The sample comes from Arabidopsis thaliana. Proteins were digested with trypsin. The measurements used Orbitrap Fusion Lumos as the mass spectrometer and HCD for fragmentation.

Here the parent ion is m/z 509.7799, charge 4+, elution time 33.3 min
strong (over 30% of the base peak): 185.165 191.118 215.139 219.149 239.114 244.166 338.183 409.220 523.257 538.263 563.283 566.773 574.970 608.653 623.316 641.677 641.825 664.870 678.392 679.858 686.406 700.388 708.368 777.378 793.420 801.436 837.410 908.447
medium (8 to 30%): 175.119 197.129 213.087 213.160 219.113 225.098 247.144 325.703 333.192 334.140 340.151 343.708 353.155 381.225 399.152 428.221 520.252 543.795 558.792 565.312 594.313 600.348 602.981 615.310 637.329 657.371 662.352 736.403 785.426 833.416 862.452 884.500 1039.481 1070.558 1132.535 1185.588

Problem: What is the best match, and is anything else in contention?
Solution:
#1 LVTHNLLISHAEAVEAYR [0.99]

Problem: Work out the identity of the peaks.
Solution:
mz,ion
175.119,y1
338.183,y2
409.220,y3
538.263,y4
637.329,y5
708.368,y6
837.410,y7
908.447,y8
523.257,y9^2
1132.535,y10
566.773,y10^2
623.316,y11^2
679.858,y12^2
736.403,y13^2
793.420,y14^2
574.970,y15^3
608.653,y16^3
641.677,y17^3
213.160,b2
565.312,b5
678.392,b6
600.348,b11^2
664.870,b12^2
700.388,b13^2
520.252,y4-18
185.165,a2
225.098,int(SH)
239.114,int(TH)
353.155,int(THN)

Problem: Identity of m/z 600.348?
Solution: The ion b11^2 accounts for m/z 600.348: the first 11 residues (LVTHNLLISHA), charge 2+.